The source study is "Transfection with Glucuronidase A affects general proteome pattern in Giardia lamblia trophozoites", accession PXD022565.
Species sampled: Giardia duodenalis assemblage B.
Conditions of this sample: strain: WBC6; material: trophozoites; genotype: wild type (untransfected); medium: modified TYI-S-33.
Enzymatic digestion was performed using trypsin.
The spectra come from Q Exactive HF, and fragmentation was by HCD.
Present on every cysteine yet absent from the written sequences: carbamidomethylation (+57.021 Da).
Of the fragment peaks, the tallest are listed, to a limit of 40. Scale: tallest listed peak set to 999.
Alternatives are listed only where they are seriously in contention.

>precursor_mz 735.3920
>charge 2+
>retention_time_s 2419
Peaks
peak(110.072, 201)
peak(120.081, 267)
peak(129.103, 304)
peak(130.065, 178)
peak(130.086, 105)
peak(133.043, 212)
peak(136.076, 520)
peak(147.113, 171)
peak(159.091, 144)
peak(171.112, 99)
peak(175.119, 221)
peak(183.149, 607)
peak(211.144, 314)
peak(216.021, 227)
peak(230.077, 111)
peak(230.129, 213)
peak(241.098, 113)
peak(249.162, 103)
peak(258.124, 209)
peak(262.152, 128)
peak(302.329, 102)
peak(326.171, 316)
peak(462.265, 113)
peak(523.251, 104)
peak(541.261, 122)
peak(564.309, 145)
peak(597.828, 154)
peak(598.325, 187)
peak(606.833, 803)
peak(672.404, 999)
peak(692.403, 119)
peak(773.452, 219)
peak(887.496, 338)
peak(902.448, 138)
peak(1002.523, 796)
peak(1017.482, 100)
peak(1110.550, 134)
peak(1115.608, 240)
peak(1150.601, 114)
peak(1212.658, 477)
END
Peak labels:
W immonium: 159.091
y1: 175.119
internal-PL-CO: 183.149
internal-PL: 211.144
internal-DN: 230.077
a2: 230.129
b2: 258.124
y2: 262.152
internal-PLD: 326.171
y4: 462.265
internal-PLDNT: 541.261
y11-H2O++: 597.828
y11-NH3++: 598.325
y11++: 606.833
y6: 672.404
y7: 773.452
y8: 887.496
y9: 1002.523
y10: 1115.608
y11: 1212.658
Candidate sequences: {"WAPLDNTPITVSR": "very strong"}
Chemical formula: C66H104N18O20; Precursor error: +1.4 ppm; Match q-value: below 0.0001; Precursor neutral mass: 1468.769 Da